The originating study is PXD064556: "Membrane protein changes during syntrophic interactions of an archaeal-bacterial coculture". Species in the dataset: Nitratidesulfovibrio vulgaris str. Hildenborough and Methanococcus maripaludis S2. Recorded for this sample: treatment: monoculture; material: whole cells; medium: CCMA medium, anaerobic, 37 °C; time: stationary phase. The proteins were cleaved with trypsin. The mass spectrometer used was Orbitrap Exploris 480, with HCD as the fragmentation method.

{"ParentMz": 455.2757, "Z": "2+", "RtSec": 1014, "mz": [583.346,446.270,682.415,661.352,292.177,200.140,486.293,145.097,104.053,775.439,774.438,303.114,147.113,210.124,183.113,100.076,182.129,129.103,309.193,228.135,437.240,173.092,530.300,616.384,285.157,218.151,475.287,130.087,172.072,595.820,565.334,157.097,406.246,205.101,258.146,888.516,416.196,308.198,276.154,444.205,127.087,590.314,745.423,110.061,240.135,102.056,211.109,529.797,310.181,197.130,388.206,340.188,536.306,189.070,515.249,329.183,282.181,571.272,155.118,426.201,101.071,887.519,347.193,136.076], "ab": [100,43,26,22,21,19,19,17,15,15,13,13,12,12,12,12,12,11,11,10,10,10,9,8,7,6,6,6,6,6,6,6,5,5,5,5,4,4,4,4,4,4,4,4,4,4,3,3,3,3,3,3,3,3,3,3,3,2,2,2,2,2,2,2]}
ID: QVVPPLEK - 99%
Molecular formula: C42H72N10O12
Precursor mass error: +4.1 ppm
Explained intensity: 58%
Bond coverage: 5 of 7
Protein: inorganic diphosphatase (ppaC, Q6M0Q0)
Organism: Methanococcus maripaludis
Residues the ladder does not order: Q1-V2, P5-L6
Peak labels: 101.071 (a1); 102.056 (Imm-E); 129.103 (y1-H2O); 130.087 (y1-NH3); 147.113 (y1); 197.130 (internal VP); 200.140 (a2); 210.124 (b2-H2O); 211.109 (b2-NH3); 228.135 (b2); 258.146 (y2-H2O); 276.154 (y2); 292.177 (y5^2); 308.198 (internal PPL); 309.193 (b3-H2O); 310.181 (b3-NH3); 340.188 (internal PLE); 406.246 (b4-H2O); 437.240 (internal PPLE); 446.270 (precursor-H2O^2); 486.293 (y4); 565.334 (y5-H2O); 583.346 (y5); 616.384 (b6-H2O); 682.415 (y6); 745.423 (b7-H2O)
Looks chimeric with: ATMGNLIADKEAK, 3+, precursor 454.58. Ions: 173.092 (b2); 218.151 (y2); 347.193 (y3); 475.287 (y4); 590.314 (y5); 661.352 (y6); 774.438 (y7); 887.519 (y8)